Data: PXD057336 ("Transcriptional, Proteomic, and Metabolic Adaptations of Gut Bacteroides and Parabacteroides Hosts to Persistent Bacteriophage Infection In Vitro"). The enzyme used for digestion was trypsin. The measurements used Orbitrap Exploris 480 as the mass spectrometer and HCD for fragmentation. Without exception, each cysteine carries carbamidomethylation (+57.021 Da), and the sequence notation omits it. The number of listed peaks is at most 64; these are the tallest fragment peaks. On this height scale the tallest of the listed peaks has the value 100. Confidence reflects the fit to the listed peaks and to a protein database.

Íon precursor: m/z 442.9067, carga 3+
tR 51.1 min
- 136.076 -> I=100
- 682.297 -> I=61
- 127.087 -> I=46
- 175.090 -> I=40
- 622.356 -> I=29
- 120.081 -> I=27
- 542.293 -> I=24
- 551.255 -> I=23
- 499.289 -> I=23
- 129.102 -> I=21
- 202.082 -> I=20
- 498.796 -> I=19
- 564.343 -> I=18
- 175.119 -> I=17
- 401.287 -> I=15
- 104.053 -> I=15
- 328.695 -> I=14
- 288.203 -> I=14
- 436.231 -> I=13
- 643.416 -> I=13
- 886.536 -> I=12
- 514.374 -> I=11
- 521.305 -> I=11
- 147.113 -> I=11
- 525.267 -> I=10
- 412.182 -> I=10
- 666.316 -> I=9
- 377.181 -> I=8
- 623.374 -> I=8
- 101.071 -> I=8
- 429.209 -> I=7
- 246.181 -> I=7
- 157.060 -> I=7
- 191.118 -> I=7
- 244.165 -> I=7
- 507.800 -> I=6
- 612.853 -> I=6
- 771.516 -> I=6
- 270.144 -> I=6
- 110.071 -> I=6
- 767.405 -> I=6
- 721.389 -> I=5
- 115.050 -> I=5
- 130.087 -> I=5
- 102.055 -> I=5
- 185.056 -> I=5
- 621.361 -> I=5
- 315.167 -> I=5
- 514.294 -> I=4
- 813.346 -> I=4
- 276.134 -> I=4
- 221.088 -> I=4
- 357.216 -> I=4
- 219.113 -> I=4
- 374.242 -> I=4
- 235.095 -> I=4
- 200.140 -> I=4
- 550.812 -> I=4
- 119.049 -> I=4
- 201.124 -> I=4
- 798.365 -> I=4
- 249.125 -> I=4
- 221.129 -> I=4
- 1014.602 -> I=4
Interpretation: KEGNLYTFQVK
ID confidence: 99%
Competing matches: nothing close
Chemical formula: C61H95N15O18
Theoretical neutral mass: 1325.6980 Da
Mass error: +0.2 ppm
Explained intensity: 37%
Order not fixed by the main ion series: K1-G3
Annotated peaks: imm. Q 101.071; imm. E 102.055; imm. F 120.081; y1-H2O 129.102; y1-NH3 130.087; imm. Y 136.076; y1 147.113; y2 246.181; b3 315.167; y3-NH3 357.216; y3 374.242; internal TFQ 377.181; b4-NH3 412.182; b4 429.209; y4 521.305; b5-NH3 525.267; b5 542.293; y5 622.356; y6-H2O 767.405
Probable second peptide in the scan: SNIQDKELILR (3+), giving y1 175.119; b2 202.082; y2 288.203; y3 401.287; y4 514.374; y5 643.416; y7 886.536